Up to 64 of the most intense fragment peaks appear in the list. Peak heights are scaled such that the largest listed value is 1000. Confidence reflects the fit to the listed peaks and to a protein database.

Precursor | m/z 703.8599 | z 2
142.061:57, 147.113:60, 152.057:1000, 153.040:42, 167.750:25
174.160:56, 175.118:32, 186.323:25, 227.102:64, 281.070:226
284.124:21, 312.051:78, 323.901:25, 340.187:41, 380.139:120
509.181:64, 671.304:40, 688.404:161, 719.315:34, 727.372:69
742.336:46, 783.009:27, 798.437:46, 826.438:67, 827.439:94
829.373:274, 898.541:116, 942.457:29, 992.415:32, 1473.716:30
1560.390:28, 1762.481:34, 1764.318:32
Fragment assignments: y_1 (147.113), y_6 (688.404), y_8 (898.541), b_2 (281.070), b_3 (380.139), b_4 (509.181), b_6 (719.315), int EPI (340.187)
Possible identities:
1. C(pyrocam)HVEPIPPAYLK, tentative
Precursor neutral mass: 1405.705 Da

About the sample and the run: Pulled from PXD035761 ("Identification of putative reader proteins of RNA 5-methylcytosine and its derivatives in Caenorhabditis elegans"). Sample species: Caenorhabditis elegans. The sample: material: whole worm lysate, RNA bait pulldown; time: gravid adult; medium: NGM plates with E. coli HB101. Protein cleavage by trypsin. The mass spectrometer used for acquisition was Q Exactive. Processing: isotope clusters collapsed and converted to charge 1; other peaks left as measured.